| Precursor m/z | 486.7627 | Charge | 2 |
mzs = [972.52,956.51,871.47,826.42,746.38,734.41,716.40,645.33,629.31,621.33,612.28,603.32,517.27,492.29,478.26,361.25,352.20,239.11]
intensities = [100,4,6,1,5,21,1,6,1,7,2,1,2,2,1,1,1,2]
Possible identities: {"THLEMK(hib)K": "90%"}
Mods: hydroxyisobutyrylation on K6 | Chemical formula: C42H73N11O13S | Theoretical neutral mass: 971.5110 Da | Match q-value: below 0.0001 | Residues whose order the peaks leave open: none
Fragment annotation: 361.25 = y2 | 492.29 = y3 | 621.33 = y4 | 734.41 = y5 | 871.47 = y6 | 239.11 = b2 | 352.20 = b3 | 612.28 = b5 | 826.42 = b6 | 603.32 = y4-H2O | 716.40 = y5-H2O | 972.52 = parent

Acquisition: Origin (species): Mus musculus. Recorded for this sample: material: kidney. The digesting enzyme was trypsin. The peptides were measured on timsTOF Pro. Where isotope peaks gave a fragment's charge, it was converted to its singly charged m/z.